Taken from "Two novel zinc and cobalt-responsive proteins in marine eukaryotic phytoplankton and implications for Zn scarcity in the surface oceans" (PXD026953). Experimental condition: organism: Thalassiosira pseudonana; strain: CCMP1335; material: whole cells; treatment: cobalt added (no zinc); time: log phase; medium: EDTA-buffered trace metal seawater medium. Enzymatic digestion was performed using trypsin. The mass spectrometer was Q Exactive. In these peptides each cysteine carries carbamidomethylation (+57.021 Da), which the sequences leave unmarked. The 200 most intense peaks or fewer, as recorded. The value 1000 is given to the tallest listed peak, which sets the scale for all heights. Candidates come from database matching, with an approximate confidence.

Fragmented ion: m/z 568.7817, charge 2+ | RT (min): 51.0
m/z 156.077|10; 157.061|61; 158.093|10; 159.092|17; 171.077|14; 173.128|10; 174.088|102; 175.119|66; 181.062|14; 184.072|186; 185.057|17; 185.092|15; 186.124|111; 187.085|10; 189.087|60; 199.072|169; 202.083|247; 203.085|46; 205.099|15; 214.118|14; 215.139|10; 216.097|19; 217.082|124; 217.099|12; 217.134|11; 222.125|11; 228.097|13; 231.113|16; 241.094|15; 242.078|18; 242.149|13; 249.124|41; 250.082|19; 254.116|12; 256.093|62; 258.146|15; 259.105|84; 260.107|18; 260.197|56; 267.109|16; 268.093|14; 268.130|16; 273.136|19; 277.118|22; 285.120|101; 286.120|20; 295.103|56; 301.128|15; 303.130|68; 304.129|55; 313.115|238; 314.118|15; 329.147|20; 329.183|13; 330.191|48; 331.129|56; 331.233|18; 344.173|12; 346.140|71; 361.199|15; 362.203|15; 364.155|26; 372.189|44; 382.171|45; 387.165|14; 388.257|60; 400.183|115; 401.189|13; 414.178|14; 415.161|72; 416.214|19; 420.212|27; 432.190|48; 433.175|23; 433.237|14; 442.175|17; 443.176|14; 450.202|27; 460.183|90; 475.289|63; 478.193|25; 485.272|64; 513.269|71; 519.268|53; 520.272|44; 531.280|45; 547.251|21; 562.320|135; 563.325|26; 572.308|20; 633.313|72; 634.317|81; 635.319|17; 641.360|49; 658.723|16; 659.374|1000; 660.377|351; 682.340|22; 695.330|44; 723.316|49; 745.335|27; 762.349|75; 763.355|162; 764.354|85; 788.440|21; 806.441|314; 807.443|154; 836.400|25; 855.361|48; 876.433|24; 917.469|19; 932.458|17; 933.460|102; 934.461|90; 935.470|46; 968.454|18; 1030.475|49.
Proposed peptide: GGSEFPSSGALK, probability 99%
Modified residues: none
Formula: C49H77N13O18
Calculated monoisotopic mass: 1135.5510 Da
Explained intensity: 59%
Cleavages seen: 8 of 11
From protein: Superoxide dismutase (THAPSDRAFT_40713, B8C2J5)
Order not fixed by the main ion series: G1-S3, L11-K12
What each peak is: 174.088 -> a3, 184.072 -> b3-H2O, 185.092 -> int(PS), 189.087 -> int(SE-CO), 199.072 -> int(SE-H2O), 202.083 -> b3, 203.085 -> b3 isotope, 216.097 -> int(SGA), 217.082 -> int(SE), 242.149 -> int(GAL), 249.124 -> int(EF-CO), 260.197 -> y2, 277.118 -> int(EF), 303.130 -> a4, 313.115 -> b4-H2O, 314.118 -> b4-H2O isotope, 329.147 -> int(PSSG), 329.183 -> int(SGAL), 330.191 -> y7 2+, 331.129 -> b4, 331.233 -> y3, 388.257 -> y4, 400.183 -> int(PSSGA), 401.189 -> int(PSSGA) isotope, 450.202 -> a5, 460.183 -> b5-H2O, 475.289 -> y5, 478.193 -> b5, 513.269 -> int(PSSGAL), 562.320 -> y6, 563.325 -> y6 isotope, 641.360 -> y7-H2O, 659.374 -> y7, 660.377 -> y7 isotope, 788.440 -> y8-H2O, 806.441 -> y8, 807.443 -> y8 isotope, 917.469 -> y9-H2O